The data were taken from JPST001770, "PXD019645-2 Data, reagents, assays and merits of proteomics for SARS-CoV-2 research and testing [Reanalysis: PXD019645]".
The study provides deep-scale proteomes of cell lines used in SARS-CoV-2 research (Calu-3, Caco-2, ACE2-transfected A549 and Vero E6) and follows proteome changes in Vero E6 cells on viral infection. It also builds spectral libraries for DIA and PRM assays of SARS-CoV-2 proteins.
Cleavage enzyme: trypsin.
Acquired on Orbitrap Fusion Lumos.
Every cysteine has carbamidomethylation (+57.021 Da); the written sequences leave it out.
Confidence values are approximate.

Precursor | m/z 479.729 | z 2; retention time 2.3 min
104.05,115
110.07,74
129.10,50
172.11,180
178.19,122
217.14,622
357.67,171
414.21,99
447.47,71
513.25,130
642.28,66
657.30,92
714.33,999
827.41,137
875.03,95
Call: MLGGSGSHGR
Confidence in the match: 90%
Not ruled out: none found
Modifications: none; Chemical formula: C37H63N15O13S; Share of listed intensity explained: 81%; Bonds covered: 4 of 9; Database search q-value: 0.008; Order not shown by the fragments: G4-S5, G6-R10
Assignments: [(513.25, "y5+"), (657.30, "y7+"), (714.33, "y8+"), (357.67, "y8++"), (827.41, "y9+"), (414.21, "y9++"), (217.14, "a2+"), (104.05, "imm(M)"), (110.07, "imm(H)")]